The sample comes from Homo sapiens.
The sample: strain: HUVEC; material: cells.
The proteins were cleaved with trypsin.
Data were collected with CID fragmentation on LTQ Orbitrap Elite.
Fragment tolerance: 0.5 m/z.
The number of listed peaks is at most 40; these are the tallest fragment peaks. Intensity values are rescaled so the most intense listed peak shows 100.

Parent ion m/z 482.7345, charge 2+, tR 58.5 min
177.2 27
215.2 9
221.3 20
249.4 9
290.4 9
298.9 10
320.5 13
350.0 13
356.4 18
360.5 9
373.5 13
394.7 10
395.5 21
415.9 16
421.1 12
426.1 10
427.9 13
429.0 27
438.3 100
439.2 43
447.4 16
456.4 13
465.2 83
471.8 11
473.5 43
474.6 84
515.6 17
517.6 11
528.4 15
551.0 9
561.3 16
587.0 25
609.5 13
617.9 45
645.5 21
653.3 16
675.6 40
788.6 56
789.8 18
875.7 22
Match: TFAPEEISA, firm
Modified residues: none
Molecular formula: C43H65N9O16
Calculated monoisotopic mass: 963.4549 Da
Error: -0.5 ppm
Matched intensity: 29%
Bond coverage: 5 of 8
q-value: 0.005
Protein's organism: Homo sapiens
Peptide ends: one end was not made by the enzyme
Peak annotations:
y2 177.2
y3 290.4
y6 645.5
b2 249.4
b6 675.6
b7 788.6
b8 875.7
b5-H2O 528.4
a2 221.3
parent-H2O²⁺ 473.5
b7 iso1 789.8